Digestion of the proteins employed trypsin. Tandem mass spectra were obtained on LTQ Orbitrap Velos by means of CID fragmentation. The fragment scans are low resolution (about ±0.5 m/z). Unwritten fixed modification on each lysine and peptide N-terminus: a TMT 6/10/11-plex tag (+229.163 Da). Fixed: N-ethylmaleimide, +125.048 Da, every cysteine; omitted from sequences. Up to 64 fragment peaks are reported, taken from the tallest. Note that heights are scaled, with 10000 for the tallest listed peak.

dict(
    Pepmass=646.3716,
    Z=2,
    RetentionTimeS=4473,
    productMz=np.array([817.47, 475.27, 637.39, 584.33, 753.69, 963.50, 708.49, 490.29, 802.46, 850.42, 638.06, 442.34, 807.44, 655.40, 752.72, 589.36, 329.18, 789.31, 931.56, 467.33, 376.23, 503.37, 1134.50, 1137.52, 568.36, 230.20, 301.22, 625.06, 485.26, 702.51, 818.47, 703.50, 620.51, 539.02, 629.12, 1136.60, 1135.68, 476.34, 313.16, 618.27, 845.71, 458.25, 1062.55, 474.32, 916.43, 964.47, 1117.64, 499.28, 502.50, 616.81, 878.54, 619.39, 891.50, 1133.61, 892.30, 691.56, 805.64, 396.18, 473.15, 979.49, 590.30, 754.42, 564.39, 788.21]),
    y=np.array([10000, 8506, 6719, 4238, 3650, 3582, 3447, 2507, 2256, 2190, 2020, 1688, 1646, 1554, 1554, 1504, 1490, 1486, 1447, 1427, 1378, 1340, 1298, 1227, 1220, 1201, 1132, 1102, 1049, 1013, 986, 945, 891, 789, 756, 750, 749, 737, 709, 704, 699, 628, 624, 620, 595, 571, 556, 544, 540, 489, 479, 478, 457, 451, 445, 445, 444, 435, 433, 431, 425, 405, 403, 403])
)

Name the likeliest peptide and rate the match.
VLFIDNWR
Certainty: 99%

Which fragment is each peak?
301.22 [a1] | 329.18 [b1] | 442.34 [b2] | 458.25 [y3-NH3] | 475.27 [y3] | 476.34 [y3 M+1] | 589.36 [b3] | 637.39 [prec-H2O++] | 702.51 [b4] | 817.47 [b5] | 818.47 [b5 M+1] | 850.42 [y6] | 931.56 [b6] | 963.50 [y7] | 964.47 [y7 M+1] | 1117.64 [b7]

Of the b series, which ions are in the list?
b1, b2, b3, b4, b5, b6 and b7.

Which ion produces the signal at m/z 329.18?
At m/z 329.18: b1, corresponding to the first residue (V), charge 1+.

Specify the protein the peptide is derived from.
Trimethyllysine dioxygenase, mitochondrial (Tmlhe, Q91ZE0), residues 379 to 386.